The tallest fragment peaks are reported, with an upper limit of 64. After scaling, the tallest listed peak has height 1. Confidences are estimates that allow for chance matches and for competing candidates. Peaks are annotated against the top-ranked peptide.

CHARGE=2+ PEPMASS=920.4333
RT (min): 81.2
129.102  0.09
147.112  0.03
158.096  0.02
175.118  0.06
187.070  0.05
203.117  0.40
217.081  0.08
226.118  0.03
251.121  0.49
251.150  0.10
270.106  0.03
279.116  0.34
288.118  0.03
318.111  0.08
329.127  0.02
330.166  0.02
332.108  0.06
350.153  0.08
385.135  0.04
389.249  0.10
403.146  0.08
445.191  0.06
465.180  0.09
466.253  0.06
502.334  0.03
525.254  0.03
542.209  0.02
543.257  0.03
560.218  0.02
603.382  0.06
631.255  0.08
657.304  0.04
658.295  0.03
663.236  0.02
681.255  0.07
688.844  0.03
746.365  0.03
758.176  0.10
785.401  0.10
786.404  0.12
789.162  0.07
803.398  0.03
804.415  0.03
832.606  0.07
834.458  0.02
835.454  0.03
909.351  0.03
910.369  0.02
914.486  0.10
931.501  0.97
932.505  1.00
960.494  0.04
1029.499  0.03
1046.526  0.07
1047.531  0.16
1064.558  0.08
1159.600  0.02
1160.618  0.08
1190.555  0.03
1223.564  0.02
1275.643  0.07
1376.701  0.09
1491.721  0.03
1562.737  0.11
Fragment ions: y1 +K at 147.112 | y3 +NK at 389.249 | y4 +L at 502.334 | y5 +T at 603.382 | y8 +PGC(+71.04) at 931.501 | y8++ at 466.253 | y9 +D at 1046.526 | y10 +L at 1159.600 | b2 +FM at 279.116 | b3 +A at 350.153 | b4 +D at 465.180 | b6 +TD at 681.255 | y1-H2O at 129.102 | y9-NH3 at 1029.499 | b6-H2O at 663.236 | a2 at 251.121 | int. AD at 187.070 | int. DT at 217.081 | int. DPG at 270.106 | int. ADT at 288.118 | int. MAD at 318.111 | int. PGC(+71.04) at 329.127 | int. TDL at 330.166 | int. DTD at 332.108 | int. ADTD at 403.146 | int. DTDL at 445.191 | int. PGC(+71.04)TL at 543.257 | int. PGC(+71.04)TLN at 657.304 | y8 13C at 932.505
Rank 1: FMADTDLDPGC(+71.04)TLNKK
How sure: favoured, 75%
Neutral mass: 1838.852 Da

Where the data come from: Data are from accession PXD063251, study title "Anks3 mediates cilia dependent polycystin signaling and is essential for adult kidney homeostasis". Origin (species): Mus musculus. Experimental condition: strain: Pkd1 flox/flox; Pax8rtTA; TetOCre; material: primary kidney cell culture; extract: anti-Anks3 immunoprecipitate, 75 kDa gel band. Proteolysis was carried out with trypsin. Instrument: Q Exactive Plus.